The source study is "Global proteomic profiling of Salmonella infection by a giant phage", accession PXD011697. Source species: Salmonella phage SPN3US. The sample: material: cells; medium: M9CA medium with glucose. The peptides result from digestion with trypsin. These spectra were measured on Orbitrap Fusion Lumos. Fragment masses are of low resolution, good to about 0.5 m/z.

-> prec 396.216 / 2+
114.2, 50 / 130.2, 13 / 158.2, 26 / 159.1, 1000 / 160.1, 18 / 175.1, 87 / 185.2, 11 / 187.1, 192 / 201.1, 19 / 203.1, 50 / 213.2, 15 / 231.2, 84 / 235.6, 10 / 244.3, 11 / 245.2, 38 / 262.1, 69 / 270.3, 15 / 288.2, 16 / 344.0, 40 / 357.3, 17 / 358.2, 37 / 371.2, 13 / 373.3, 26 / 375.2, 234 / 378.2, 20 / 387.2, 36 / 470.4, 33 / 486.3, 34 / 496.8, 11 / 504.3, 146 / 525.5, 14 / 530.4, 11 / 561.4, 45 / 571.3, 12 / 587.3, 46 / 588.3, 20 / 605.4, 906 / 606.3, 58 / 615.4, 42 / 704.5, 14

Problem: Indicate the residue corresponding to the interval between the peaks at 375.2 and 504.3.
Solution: A gap of 129.1 fits glutamate (E), residue mass 129.0.

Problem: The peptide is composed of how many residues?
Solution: The peptide is 7 residues long.

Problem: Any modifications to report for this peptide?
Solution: No.

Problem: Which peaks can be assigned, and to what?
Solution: 175.1 is y1 +R, 262.1 is y2 +S, 375.2 is y3 +L, 504.3 is y4 +E, 605.4 is y5 +T, 187.1 is b2 +SV, 158.2 is y1-NH3, 245.2 is y2-NH3, 358.2 is y3-NH3, 486.3 is y4-H2O, 587.3 is y5-H2O, 159.1 is a2, 387.2 is precursor-H2O^2, 606.3 is y5+i

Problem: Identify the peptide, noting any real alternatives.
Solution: SVTELSR
Match probability: 0.99

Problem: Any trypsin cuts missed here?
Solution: Missed sites: 0.